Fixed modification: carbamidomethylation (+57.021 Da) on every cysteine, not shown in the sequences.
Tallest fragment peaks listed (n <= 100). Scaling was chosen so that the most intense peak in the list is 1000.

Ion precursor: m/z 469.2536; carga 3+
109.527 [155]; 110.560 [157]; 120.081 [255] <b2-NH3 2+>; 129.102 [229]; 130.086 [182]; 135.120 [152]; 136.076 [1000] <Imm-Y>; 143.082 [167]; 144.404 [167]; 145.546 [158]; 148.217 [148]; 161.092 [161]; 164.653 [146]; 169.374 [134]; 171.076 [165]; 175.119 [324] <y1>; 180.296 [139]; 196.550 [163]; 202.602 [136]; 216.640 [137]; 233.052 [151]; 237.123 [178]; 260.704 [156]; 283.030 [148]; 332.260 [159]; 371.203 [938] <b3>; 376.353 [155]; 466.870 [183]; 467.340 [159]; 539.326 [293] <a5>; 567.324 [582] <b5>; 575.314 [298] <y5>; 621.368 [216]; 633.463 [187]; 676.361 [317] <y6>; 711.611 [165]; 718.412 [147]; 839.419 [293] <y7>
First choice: RVDPVYTSLAER
Conf.: good
PTMs: none
Elemental formula: C61H100N18O20
Monoisotopic mass: 1404.7361 Da
Precursor mass error: +2.0 ppm
Explained intensity: 48%
Bonds covered: 5 of 11
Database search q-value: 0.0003
From protein: acetyl-CoA carboxylase (ACACA, A0A671UZ66)
Species: Sparus aurata
Order not shown by the fragments: R1-D3, P4-V5, S8-E11

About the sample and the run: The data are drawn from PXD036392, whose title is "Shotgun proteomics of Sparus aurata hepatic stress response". The sample was sourced from Sparus aurata. Recorded for this sample: material: liver; trial: overcrowding; time: 54 days. The digest was prepared with trypsin. Spectra from Q Exactive.